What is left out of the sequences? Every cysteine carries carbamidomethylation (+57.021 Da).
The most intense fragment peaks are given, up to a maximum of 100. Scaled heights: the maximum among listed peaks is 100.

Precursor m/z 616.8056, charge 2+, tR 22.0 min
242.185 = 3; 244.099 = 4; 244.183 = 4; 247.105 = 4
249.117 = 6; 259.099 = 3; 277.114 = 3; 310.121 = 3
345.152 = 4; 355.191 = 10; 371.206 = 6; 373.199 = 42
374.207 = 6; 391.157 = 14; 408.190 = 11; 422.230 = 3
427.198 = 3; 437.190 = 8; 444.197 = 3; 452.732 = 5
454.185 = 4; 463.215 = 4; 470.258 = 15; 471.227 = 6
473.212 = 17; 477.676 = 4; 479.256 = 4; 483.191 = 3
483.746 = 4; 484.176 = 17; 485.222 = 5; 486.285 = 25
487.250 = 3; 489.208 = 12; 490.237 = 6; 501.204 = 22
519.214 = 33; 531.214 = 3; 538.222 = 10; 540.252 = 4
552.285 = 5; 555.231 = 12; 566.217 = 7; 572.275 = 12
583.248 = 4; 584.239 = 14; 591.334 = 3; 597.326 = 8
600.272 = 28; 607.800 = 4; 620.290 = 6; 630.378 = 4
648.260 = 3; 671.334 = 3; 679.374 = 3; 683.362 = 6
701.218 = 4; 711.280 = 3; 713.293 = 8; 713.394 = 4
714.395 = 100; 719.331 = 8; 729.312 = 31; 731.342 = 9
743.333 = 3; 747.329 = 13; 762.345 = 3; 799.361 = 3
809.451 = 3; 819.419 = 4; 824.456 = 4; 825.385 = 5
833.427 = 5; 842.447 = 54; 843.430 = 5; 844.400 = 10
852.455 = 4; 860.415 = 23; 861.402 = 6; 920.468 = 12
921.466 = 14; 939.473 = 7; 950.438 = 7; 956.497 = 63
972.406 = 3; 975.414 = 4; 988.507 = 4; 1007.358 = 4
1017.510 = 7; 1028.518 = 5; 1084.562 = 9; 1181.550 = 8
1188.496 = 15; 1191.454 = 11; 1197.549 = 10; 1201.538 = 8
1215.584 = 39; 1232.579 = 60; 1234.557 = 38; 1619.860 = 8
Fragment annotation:
242.19  IK internal
249.12  a2
277.11  b2
355.19  y3-18
373.20  y3
391.16  b3
470.26  QVEI internal
486.29  y4
501.20  b4-18
519.21  b4
552.29  y9^2
597.33  y5-18
600.27  b5-18
607.80  p-18^2
714.40  y6
719.33  a6
729.31  b6-18
747.33  b6
824.46  y7-18
842.45  y7
860.42  b7
939.47  y8-17
956.50  y8
988.51  b8
Shortlist:
1) EFNQVEIKPE - confident, 99%
Formula: C55H85N13O19
Calculated mass: 1231.6085 Da
Matched intensity: 47%
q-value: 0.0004
Measured neutral mass: 1231.597 Da
Termini: one end was not made by the enzyme
Order not shown by the fragments: V5-E6, P9-E10

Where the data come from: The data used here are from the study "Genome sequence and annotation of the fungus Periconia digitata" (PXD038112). The sample was prepared from Periconia digitata. Experimental condition: strain: Y3 (CNCM I-4278); material: mycelium. Proteolysis was carried out with trypsin. The peptides were measured on timsTOF Pro.